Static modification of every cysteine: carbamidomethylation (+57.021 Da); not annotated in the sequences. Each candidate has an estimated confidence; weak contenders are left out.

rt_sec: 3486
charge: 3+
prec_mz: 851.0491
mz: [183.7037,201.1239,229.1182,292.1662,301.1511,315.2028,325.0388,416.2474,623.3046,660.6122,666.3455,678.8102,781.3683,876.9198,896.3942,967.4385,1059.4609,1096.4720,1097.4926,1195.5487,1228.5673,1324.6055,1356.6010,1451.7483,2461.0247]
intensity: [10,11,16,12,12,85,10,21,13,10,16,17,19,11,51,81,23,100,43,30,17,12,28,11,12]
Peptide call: YKETTYSEGPAEVEADDSYTPAK (prob. 0.99)
Molecular formula: C111H163N25O44
Bond coverage: 12 of 22
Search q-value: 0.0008
Source protein: Uncharacterized protein (RvY_08641-1, A0A1D1VB77)
Protein positions: 63-85
Species: Ramazzottius varieornatus
Peptide ends: one end was not made by the enzyme
Residues the ladder does not order: Y1-K2, E3-T5, Y6-G9, P10-A11, S18-Y19, P21-K23
Identified fragments: y2-NH3 (201.1239) | internal EV (229.1182) | b2 (292.1662) | y3 (315.2028) | y4 (416.2474) | b5 (623.3046) | y6 (666.3455) | b12++ (678.8102) | y7 (781.3683) | y8 (896.3942) | y9 (967.4385) | b9 (1059.4609) | y10 (1096.4720) | y11 (1195.5487) | y12 (1324.6055) | b12 (1356.6010)

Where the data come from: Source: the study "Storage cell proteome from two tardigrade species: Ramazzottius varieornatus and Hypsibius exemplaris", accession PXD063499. Species in the dataset: Ramazzottius varieornatus and Hypsibius exemplaris. The digestion used trypsin. Measured on Orbitrap Exploris 480 (HCD).